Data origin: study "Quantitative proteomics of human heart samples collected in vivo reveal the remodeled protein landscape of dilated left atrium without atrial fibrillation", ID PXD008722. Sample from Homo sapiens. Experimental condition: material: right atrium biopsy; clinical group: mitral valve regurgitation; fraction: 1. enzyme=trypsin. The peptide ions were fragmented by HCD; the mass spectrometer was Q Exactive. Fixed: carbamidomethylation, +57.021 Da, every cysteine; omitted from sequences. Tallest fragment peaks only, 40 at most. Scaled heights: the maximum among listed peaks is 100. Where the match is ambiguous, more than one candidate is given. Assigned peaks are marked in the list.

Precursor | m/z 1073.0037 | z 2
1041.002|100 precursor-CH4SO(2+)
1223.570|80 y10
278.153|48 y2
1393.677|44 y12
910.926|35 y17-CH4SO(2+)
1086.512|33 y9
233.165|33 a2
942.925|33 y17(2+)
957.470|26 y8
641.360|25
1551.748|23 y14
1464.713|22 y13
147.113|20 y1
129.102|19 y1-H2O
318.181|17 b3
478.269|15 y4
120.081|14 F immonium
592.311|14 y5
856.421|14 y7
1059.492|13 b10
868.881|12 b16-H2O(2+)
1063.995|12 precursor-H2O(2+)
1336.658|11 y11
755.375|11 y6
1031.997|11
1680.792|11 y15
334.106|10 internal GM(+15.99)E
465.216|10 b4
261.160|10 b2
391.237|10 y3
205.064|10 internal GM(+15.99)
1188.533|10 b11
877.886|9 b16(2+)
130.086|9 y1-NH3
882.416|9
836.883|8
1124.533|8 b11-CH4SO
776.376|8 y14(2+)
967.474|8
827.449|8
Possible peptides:
1) FIGM(+15.99)ESAGIHETTYNSIMK	99%
Modified residues: oxidation on M4 | Precursor mass error: +0.5 ppm | Intensity explained: 92% | Bonds covered: 17 of 18 | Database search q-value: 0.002 | Neutral mass: 2143.993 Da | Order not shown by the fragments: F1-I2